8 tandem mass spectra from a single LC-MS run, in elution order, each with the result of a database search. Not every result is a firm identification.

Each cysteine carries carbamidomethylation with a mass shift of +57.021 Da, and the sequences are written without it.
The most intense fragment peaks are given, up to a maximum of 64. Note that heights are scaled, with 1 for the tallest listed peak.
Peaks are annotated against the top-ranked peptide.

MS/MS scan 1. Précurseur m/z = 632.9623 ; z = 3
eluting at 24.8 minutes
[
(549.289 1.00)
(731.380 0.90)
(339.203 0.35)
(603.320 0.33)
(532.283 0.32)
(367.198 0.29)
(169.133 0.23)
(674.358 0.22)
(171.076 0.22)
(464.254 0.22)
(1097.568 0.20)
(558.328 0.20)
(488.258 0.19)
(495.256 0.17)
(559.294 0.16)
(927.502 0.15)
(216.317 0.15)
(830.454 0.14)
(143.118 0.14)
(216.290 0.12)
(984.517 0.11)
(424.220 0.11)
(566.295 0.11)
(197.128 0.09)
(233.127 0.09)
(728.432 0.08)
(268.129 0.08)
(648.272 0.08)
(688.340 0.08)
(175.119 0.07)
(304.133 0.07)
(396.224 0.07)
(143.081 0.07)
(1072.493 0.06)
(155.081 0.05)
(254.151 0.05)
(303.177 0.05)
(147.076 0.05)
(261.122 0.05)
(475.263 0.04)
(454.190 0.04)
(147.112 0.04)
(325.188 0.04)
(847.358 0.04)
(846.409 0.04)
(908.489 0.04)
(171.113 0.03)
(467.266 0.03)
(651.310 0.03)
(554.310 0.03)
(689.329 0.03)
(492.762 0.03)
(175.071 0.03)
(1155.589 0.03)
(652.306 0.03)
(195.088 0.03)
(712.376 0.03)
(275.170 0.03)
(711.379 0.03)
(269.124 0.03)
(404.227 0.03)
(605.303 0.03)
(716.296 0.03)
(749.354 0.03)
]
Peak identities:
175.119,y1
303.177,y2
488.258,y5
559.294,y6
688.340,y7
846.409,y9
1072.493,y11
175.071,b2
147.076,a2
Peptide: SSPYFKDPESAEAGGAQR
Match confidence: 0.90
Precursor mass error: +0.1 ppm
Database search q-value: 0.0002
Protein: Sorting nexin (SNX9, F1N6W6)
Residues: 203-220
Protein's organism: Bos taurus
Measured neutral mass: 1895.865 Da

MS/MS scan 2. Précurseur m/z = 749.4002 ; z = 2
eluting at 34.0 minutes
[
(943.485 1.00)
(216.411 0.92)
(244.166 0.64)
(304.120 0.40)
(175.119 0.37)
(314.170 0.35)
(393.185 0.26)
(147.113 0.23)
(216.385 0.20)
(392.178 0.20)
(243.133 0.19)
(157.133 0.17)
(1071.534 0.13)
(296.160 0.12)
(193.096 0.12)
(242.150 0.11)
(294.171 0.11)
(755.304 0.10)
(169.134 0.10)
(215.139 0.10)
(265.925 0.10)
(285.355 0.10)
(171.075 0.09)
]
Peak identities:
175.119,y1
943.485,y8
1071.534,y9
243.133,b2
314.170,b3
296.160,b3-H2O
215.139,a2
Peptide: ELALQPKDDVVDR
Match confidence: 0.90
Precursor mass error: +1.6 ppm
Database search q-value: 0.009
Protein: Glycine--tRNA ligase (GARS1, A5D7A2)
Residues: 109-121
Protein's organism: Bos taurus
Measured neutral mass: 1496.786 Da

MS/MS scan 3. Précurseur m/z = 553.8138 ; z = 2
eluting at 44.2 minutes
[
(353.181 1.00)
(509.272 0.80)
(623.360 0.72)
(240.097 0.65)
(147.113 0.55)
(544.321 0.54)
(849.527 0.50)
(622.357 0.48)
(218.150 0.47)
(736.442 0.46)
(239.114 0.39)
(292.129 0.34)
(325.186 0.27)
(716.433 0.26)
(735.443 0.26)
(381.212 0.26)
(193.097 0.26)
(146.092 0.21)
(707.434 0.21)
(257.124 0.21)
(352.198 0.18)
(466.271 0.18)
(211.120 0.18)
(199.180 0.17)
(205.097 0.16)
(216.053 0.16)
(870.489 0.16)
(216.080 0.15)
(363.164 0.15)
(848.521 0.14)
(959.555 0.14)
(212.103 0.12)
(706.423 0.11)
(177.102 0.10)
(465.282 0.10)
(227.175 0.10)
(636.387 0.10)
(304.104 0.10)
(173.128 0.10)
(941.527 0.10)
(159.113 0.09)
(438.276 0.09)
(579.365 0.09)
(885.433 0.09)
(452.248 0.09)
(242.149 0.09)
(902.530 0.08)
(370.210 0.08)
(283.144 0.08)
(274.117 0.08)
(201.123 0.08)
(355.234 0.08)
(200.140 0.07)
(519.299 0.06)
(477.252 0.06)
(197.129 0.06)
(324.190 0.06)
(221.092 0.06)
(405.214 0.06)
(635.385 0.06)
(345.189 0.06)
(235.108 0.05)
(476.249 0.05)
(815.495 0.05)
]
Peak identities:
147.113,y1
716.433,y6
815.495,y7
902.530,y8
959.555,y9
205.097,b2
292.129,b3
274.117,b3-H2O
177.102,a2
Peptide: FGSVTNQLLK
Match confidence: 0.90
Precursor mass error: -0.1 ppm
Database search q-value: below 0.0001
Protein: Spectrin repeat containing nuclear envelope protein 1 (SYNE1, F1MXF3)
Residues: 1412-1421
Protein's organism: Bos taurus
Measured neutral mass: 1105.613 Da

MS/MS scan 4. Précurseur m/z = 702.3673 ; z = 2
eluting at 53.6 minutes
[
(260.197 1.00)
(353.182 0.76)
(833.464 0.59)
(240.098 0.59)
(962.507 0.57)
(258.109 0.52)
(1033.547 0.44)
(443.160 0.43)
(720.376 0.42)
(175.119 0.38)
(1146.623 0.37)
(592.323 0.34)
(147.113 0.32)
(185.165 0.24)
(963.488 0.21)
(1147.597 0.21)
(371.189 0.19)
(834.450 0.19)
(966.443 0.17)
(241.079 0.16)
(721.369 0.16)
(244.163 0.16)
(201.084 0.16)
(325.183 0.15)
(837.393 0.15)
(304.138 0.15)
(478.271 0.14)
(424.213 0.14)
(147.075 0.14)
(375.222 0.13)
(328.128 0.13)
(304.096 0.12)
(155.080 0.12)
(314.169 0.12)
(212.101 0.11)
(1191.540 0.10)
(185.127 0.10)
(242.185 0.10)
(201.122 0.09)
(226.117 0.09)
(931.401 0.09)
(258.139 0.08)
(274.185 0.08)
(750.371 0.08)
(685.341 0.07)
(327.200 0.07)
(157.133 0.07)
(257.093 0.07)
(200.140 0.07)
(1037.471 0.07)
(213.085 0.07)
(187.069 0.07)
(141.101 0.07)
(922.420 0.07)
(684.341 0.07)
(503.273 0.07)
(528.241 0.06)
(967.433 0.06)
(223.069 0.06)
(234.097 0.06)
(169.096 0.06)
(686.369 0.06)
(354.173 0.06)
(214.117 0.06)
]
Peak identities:
175.119,y1
274.185,y2
478.271,y4
592.323,y5
720.376,y6
833.464,y7
962.507,y8
1033.547,y9
1146.623,y10
258.109,b2
371.189,b3
240.098,b2-H2O
241.079,b2-NH3
353.182,b3-H2O
424.213,b4-H2O
966.443,b9-NH3
157.133,int. LA-CO
185.127,int. LA
314.169,int. LAE
Peptide: EQLAELQNGFVR
Match confidence: 0.99
Precursor mass error: -0.3 ppm
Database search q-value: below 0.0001
Protein: Golgin A2 (GOLGA2, A0A3Q1LTM9)
Residues: 580-591
Protein's organism: Bos taurus
Measured neutral mass: 1402.720 Da

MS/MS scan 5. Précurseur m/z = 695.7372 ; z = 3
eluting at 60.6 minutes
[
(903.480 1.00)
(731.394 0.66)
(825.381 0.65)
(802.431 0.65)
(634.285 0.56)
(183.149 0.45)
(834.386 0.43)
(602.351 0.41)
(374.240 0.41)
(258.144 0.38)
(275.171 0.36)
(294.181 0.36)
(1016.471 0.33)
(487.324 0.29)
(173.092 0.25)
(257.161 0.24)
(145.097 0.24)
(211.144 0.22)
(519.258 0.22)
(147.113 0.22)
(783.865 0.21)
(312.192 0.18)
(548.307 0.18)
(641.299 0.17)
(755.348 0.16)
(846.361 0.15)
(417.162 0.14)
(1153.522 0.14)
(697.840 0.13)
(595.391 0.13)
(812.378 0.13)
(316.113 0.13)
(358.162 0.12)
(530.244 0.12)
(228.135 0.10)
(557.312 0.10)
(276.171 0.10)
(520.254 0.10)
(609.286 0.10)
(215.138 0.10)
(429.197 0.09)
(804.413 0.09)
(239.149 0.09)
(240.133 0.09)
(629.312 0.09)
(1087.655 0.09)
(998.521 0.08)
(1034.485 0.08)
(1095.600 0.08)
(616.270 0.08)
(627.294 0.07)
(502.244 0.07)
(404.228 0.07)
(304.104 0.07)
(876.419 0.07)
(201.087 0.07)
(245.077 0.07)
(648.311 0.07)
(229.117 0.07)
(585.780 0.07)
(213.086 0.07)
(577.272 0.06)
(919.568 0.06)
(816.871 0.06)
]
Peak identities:
595.391,y5
919.568,y8
1087.655,y10
1095.600,b12
548.307,b12++
404.228,b5-H2O
Peptide: AGPPVPASHIAPAPVQPPLIR
Match confidence: 0.60
Measured neutral mass: 2084.190 Da
Another precursor seems to contribute: KFQDDPDGLHQLDGTPLTAEDIVQK, 4+, precursor 695.85. Ions: y1 147.113, y2 275.171, b2 276.171, y3 374.240, y4 487.324, b4 519.258, y5 602.351, b5 634.285, y6 731.394, y7 802.431, b7 846.361, y8 903.480, b9 1016.471, b10 1153.522

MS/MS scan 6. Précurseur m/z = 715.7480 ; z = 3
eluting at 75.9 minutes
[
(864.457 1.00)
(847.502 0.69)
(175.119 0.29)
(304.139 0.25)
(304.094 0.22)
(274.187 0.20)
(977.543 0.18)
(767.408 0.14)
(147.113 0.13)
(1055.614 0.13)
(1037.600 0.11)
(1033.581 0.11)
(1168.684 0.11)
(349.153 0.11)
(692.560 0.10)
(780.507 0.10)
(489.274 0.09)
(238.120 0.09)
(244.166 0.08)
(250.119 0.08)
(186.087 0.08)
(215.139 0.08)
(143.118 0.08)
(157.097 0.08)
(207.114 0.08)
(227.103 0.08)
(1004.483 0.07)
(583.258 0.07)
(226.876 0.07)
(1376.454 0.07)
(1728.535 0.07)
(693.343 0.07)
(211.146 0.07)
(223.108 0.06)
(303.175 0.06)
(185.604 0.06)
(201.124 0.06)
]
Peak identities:
175.119,y1
767.408,y6
864.457,y7
977.543,y8
489.274,y8++
780.507,b7
1055.614,b10
1168.684,b11
1037.600,b10-H2O
Peptide: KPTIQVLSSTILPSTYQIR
Match confidence: 0.90
Precursor mass error: +0.8 ppm
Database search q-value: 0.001
Protein: Phosphoinositide 3-kinase regulatory subunit 4 (PIK3R4, A6QLW1)
Residues: 918-936
Protein's organism: Bos taurus
Measured neutral mass: 2144.222 Da

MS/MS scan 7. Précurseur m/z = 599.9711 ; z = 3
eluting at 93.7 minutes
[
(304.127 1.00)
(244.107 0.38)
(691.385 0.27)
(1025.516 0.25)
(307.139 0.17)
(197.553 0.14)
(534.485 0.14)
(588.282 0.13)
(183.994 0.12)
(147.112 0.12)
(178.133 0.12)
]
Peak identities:
147.112,y1
307.139,y2
1025.516,y9
244.107,b2
588.282,y5-NH3
Peptide: GWAPTFIGYSLQGLCK
Match confidence: 0.90
Precursor mass error: -0.3 ppm
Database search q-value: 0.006
Protein: Solute carrier family 25 member 3 (SLC25A3, P12234)
Residues: 122-137
Protein's organism: Bos taurus
Measured neutral mass: 1796.891 Da

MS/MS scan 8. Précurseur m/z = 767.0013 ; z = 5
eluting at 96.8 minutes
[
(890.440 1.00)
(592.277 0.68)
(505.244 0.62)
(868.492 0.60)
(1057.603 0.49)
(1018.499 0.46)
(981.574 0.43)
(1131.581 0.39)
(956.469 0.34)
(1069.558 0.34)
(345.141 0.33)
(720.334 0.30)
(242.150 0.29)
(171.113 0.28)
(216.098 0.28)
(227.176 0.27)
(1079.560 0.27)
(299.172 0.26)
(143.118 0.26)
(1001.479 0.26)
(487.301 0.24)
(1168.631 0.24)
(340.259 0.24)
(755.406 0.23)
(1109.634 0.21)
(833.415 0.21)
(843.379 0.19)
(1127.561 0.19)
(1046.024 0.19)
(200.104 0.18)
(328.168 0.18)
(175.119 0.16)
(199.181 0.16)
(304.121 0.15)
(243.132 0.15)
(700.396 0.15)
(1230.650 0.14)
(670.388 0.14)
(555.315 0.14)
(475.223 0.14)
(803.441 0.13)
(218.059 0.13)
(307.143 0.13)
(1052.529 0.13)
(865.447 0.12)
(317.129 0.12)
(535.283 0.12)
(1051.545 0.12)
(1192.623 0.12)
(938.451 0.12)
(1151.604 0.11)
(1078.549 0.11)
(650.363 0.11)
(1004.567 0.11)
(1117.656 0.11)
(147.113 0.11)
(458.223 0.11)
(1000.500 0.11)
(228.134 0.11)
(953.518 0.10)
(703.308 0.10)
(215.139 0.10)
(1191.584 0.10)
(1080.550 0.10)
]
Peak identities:
175.119,y1
487.301,y4
650.363,y5
865.447,y7
1046.024,y17++
1127.561,y18++
1191.584,y19++
243.132,b2
755.406,b6
868.492,b7
981.574,b8
1109.634,b9
555.315,b9++
215.139,a2
242.150,int. AVA
299.172,int. QVA
Peptide: LEIRQDLIQVAVAQYADTVRPEFYFNTYPSKR
Match confidence: 0.90
Precursor mass error: -2.4 ppm
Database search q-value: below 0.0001
Protein: Collagen alpha-3(VI) chain (COL6A3, E1BB91)
Residues: 474-505
Protein's organism: Bos taurus
Measured neutral mass: 3829.970 Da

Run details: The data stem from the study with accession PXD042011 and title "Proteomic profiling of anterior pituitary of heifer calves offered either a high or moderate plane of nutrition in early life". The sample comes from Bos taurus. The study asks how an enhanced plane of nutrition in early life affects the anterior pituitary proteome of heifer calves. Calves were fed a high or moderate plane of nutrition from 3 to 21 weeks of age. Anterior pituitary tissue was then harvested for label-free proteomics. Frozen pituitary tissue was bead-homogenised and the protein extracted, then digested with the PreOmics iST kit. Label-free LC-MS/MS used an M-Class UPLC coupled to a Q Exactive HF-X in random order. Proteins were quantified with MaxQuant. Experimental condition: material: anterior pituitary; time: 21 weeks of age. The proteins were cleaved with trypsin. Note that fragmentation was by HCD.